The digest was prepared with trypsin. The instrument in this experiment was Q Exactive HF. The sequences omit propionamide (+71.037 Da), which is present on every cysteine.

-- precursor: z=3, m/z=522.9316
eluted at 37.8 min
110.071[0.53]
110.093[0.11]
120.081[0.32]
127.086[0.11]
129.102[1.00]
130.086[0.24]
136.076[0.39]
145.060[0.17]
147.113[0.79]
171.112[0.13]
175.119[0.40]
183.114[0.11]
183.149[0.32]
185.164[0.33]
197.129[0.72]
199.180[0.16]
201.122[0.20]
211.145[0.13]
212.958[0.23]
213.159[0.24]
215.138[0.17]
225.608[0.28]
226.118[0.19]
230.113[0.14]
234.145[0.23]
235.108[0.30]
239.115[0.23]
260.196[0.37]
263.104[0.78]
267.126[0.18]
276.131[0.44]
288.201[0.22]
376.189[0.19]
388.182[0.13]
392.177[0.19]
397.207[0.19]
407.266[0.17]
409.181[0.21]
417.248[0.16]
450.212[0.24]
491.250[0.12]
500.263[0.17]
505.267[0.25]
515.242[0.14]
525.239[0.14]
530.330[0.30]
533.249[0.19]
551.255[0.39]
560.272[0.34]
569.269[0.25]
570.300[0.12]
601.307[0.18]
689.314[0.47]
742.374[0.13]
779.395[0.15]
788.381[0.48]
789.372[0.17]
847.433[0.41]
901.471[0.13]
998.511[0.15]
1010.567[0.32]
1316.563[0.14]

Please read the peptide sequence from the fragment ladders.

With m/z 522.9316 and charge 3+, the precursor has a neutral mass of 1565.773 Da.

Stepping through the y ions from the C-terminus, beginning from water plus a proton (19.018):
y1 147.113: +128.095 = K
y2 234.145: +87.032 = S
y3 397.207: +163.062 = Y
y4 560.272: +163.065 = Y
y5 689.314: +129.042 = E
y6 788.381: +99.067 = V
y7 901.471: +113.090 = L/I
y8 998.511: +97.040 = P
The whole peptide (MH+) lies 568.27 above the last y ion, matching unidentified residues

b ions, from the N-terminus, starting at a proton (1.007):
b2 239.115: +238.108 = possibly H + T (order not shown)
b(n) 569.269: +330.154 = possibly C(+71.04) + R (order not shown)
b(n) 779.395: +210.126 = possibly L/I + P (order not shown)

So far the sequence reads [gap 238.108][gap 330.154]PLVEYYSK, with masses in place of the unread parts. Leu and Ile weigh the same, so both are written L.

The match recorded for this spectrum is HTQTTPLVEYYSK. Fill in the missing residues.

238.108 Da is HT, whose residues add up to 238.107.
330.154 Da is QTT, whose residues add up to 330.154.
Whole peptide: calculated 1565.773 Da, measured 1565.773.

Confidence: very high, 99%
Ion assignments: y(1) = 147.113 | y(2) = 234.145 | y(3) = 397.207 | y(4) = 560.272 | y(5) = 689.314 | y(6) = 788.381 | y(7) = 901.471 | y(8) = 998.511 | b(2) = 239.115 | b(5) = 569.269 | b(7) = 779.395 | y(1)-18 = 129.102 | y(1)-17 = 130.086 | y(8)-17(2+) = 491.250 | b(4)-18 = 450.212 | b(4)-18(2+) = 225.608 | b(5)-18 = 551.255 | b(5)-18(2+) = 276.131 | internal LVEY = 505.267 | imm H = 110.071 | imm Y = 136.076